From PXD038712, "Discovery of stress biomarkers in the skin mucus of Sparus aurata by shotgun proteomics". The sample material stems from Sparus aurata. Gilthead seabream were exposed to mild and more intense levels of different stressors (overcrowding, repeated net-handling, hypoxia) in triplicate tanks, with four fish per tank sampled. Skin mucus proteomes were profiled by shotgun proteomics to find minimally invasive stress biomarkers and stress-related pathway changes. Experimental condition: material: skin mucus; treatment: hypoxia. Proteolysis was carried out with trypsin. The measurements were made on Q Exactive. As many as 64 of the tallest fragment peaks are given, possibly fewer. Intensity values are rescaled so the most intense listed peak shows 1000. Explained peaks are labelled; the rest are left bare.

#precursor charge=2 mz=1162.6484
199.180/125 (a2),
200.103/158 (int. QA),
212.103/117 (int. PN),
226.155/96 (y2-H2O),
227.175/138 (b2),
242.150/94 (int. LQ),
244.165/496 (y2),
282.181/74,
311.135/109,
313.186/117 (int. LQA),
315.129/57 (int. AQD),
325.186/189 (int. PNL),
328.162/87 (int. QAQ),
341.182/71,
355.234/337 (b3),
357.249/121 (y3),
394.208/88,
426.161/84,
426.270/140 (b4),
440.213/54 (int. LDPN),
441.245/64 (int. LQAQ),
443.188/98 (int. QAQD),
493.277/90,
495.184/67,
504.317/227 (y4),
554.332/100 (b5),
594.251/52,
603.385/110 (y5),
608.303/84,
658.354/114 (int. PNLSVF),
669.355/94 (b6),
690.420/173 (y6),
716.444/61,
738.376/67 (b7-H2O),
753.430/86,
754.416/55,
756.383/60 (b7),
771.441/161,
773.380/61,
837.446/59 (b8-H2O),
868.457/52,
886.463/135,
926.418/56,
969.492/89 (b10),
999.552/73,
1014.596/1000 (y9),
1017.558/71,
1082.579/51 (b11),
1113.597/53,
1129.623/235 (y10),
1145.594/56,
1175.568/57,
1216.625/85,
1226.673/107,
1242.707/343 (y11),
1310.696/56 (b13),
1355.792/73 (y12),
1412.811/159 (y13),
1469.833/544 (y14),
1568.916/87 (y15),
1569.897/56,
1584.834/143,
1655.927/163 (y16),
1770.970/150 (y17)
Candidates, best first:
1. LLQAQDSVGGILDPNLSVFLPK | 0.99
Molecular formula: C106H174N26O32 | Intensity explained: 76% | Cleavages seen: 17 of 21 | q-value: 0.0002 | Neutral mass: 2323.282 Da | Order not fixed by the main ion series: P14-L16, P21-K22